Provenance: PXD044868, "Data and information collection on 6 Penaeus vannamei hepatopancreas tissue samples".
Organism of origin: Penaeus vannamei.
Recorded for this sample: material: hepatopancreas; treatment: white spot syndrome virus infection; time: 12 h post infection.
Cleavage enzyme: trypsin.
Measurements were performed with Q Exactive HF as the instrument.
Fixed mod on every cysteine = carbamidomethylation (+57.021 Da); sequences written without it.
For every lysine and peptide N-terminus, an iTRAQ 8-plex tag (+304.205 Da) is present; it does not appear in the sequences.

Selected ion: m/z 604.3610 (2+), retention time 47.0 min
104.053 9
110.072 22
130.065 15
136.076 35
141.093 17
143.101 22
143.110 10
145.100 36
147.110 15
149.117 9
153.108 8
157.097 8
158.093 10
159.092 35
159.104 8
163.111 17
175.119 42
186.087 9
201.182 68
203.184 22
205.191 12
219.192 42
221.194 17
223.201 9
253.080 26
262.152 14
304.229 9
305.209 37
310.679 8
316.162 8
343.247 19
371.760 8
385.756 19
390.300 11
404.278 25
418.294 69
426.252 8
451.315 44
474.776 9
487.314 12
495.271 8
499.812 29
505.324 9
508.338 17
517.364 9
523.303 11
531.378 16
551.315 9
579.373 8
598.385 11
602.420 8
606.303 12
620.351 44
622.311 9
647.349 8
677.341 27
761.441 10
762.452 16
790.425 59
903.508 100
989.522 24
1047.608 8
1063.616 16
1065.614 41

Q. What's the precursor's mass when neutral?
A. Take the m/z, subtract 1.00728, multiply what remains by 2, and you get 1206.707 Da.

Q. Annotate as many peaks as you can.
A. y(1) +R (175.119), y(2) +S (262.152), y(5) +CIA (606.303), y(6) +A (677.341), y(7) +L (790.425), b(1) +L (418.294), b(2) +L (531.378), b(3) +A (602.420), b(4) +C (762.452), y(1)-17 (158.093), y(3)-17 (316.162), a(1) (390.300)

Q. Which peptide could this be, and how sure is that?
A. LLACIASR
Estimated probability: 99%

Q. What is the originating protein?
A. 40S ribosomal protein S8 (C7M84_021832, A0A3R7Q994), residues 171 to 178.

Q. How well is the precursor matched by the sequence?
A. Using the theoretical m/z of 604.3603, one obtains an error of +1.1 ppm.

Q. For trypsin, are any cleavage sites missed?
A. Zero.